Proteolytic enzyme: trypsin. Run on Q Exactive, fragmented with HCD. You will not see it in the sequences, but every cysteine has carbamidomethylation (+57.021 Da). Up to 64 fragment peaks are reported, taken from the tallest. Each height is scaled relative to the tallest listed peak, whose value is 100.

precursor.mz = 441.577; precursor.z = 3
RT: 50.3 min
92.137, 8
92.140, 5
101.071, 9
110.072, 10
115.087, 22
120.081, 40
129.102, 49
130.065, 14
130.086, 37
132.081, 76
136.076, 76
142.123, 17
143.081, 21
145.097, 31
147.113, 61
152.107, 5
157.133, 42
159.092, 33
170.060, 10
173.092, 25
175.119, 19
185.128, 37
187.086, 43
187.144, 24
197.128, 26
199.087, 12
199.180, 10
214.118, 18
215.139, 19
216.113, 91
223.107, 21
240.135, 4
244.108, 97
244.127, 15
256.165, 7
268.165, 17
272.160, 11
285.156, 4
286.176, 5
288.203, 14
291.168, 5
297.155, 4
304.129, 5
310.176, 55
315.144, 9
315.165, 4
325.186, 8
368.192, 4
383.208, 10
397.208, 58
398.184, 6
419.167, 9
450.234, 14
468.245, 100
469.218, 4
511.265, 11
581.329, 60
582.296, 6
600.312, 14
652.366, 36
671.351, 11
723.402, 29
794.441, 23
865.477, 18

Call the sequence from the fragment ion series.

Since the precursor at m/z 441.577 has charge 3+, its neutral mass is 1321.709 Da.

Series: y; read from: C-terminus; start: water plus a proton (19.018):
y1 147.113: +128.095 = K
y2 310.176: +163.063 = Y
y3 397.208: +87.032 = S
y4 468.245: +71.037 = A
y5 581.329: +113.084 = L/I
y6 652.366: +71.037 = A
y7 723.402: +71.036 = A
y8 794.441: +71.039 = A
y9 865.477: +71.036 = A
Subtracting the last y ion from MH+: 457.24 = an unread stretch

b-ion ladder, read starting at the N-terminus, from a single proton (1.007):
b2 244.108: +243.101 = tentatively D + Q, or E + N, or G + W, order unknown
b ion 600.312: +356.204 = an unread stretch
b ion 671.351: +71.039 = A

Joining the ladders at b 244.108 and y 865.477: 214.14 = tentatively L/I + T, order unknown

So far the sequence reads (243.101 Da)(214.14 Da)AAAALASYK, with masses in place of the unread parts. Any L could be I.

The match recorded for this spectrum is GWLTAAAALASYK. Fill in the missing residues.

243.101: GW, 243.101 by calculation
214.14: LT, 214.132 by calculation
Peptide mass: 1321.703 Da (calculated).

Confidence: confident
Fragment assignments:
147.113: y1 +K
310.176: y2 +Y
397.208: y3 +S
468.245: y4 +A
581.329: y5 +L
291.168: y5++
652.366: y6 +A
723.402: y7 +A
794.441: y8 +A
865.477: y9 +A
244.108: b2 +GW
600.312: b6
671.351: b7 +A
129.102: y1-H2O
130.086: y1-NH3
450.234: y4-H2O
511.265: b5-H2O
216.113: a2
115.087: int(AA-CO)
143.081: int(AA)
145.097: int(TA-CO)
157.133: int(AL-CO)
173.092: int(TA)
185.128: int(AL)
187.144: int(LT-CO)
197.128: int(LT-H2O)
214.118: int(AAA)
215.139: int(LT)
244.127: int(TAA)
256.165: int(AAL)
268.165: int(LTA-H2O)
272.160: int(LAS)
285.156: int(AAAA)
286.176: int(LTA)
315.165: int(TAAA)
136.076: immonium Y
159.092: immonium W